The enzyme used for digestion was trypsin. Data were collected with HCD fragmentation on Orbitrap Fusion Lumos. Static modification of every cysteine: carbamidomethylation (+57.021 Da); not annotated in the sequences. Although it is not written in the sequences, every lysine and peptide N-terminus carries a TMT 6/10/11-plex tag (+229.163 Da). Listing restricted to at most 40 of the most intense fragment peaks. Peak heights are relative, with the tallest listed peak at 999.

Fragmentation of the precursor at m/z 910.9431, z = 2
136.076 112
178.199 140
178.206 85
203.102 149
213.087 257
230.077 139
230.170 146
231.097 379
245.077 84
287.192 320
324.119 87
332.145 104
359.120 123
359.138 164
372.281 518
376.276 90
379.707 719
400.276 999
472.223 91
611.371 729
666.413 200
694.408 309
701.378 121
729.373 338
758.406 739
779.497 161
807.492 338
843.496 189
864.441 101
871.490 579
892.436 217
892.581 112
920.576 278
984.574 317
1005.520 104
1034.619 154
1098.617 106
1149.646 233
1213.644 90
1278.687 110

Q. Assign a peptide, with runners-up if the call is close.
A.
1. GIPNM(+15.99)LLNDEETET, 0.99

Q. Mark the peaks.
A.
230.08 internal-ND
230.17 tag ion
231.10 y2-18
245.08 internal-DE
287.19 b1
332.15 y3-18
359.12 internal-NDE
359.14 internal-PNM(+15.99)
372.28 a2
400.28 b2
472.22 internal-IPNM(+15.99)
611.37 b4
694.41 b5-64
758.41 b5
807.49 b6-64
843.50 a6
871.49 b6
920.58 b7-64
984.57 b7
1034.62 b8-64
1098.62 b8
1149.65 b9-64
1213.64 b9
1278.69 b10-64